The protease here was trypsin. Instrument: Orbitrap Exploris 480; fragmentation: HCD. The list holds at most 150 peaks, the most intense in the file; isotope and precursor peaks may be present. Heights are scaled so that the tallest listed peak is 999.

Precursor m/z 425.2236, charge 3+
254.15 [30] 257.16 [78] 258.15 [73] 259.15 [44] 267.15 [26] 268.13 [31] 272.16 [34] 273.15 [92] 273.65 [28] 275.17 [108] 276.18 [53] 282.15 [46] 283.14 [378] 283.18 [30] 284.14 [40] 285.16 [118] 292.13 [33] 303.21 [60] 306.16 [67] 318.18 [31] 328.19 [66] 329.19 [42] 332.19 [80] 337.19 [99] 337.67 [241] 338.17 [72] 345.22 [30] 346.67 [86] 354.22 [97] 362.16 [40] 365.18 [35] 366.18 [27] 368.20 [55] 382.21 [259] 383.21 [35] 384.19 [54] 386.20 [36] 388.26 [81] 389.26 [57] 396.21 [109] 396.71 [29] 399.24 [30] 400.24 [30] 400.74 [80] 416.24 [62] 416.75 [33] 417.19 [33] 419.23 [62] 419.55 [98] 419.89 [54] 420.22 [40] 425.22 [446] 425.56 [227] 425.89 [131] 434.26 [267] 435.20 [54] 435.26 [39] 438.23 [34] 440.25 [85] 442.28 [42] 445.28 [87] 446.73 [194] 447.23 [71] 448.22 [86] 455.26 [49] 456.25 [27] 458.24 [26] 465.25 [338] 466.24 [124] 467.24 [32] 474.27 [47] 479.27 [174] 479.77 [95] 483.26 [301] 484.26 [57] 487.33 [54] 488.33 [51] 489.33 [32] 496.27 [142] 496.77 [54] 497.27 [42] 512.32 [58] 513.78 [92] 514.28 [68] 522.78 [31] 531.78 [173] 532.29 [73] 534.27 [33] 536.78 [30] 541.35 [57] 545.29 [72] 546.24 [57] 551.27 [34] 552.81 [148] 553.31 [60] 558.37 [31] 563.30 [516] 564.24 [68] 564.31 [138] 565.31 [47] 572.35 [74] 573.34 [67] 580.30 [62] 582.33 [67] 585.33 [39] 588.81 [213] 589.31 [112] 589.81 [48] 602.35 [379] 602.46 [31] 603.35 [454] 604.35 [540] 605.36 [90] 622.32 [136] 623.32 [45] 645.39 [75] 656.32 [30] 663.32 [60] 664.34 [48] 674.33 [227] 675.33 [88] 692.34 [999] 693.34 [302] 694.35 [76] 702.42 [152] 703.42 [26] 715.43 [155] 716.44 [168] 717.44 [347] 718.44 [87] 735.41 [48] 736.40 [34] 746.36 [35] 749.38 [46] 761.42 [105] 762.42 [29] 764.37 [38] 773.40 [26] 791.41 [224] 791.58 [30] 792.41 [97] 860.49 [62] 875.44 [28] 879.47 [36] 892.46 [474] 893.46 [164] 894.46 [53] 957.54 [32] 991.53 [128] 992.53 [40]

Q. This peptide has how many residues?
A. The peptide is 11 residues long.

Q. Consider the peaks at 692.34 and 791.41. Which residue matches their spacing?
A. It works out to 99.07, which fits valine (V) (residue mass 99.07).

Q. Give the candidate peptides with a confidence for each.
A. PNAVTVEEMRK, probability 99%

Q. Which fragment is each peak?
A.
303.21: y2
434.26: y3
563.30: y4
282.15: y4++
692.34: y5
346.67: y5++
791.41: y6
396.21: y6++
892.46: y7
446.73: y7++
991.53: y8
496.27: y8++
531.78: y9++
588.81: y10++
283.14: b3
382.21: b4
483.26: b5
582.33: b6
545.29: y4-H2O
273.15: y4-H2O++
674.33: y5-H2O
337.67: y5-H2O++
773.40: y6-H2O
875.44: y7-NH3
522.78: y9-H2O++
580.30: y10-NH3++
365.18: b4-NH3
465.25: b5-H2O
564.31: b6-H2O
354.22: a4
455.26: a5
419.55: parent-NH3+++
425.22: parent+++
254.15: internal AVT-H2O
272.16: internal AVT
285.16: internal NAV
386.20: internal NAVT
417.19: internal EMR
273.65: y4-H2O++ 13C
284.14: b3 13C
338.17: y5-H2O++ 13C
383.21: b4 13C
396.71: y6++ 13C
419.89: parent-NH3+++ 13C
420.22: parent-NH3+++ 13C2
447.23: y7++ 13C
484.26: b5 13C
496.77: y8++ 13C
532.29: y9++ 13C
565.31: b6-H2O 13C
589.31: y10++ 13C
589.81: y10++ 13C2
675.33: y5-H2O 13C
693.34: y5 13C
694.35: y5 13C2
792.41: y6 13C
893.46: y7 13C
894.46: y7 13C2
992.53: y8 13C

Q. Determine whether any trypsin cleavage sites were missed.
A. 1, after R10.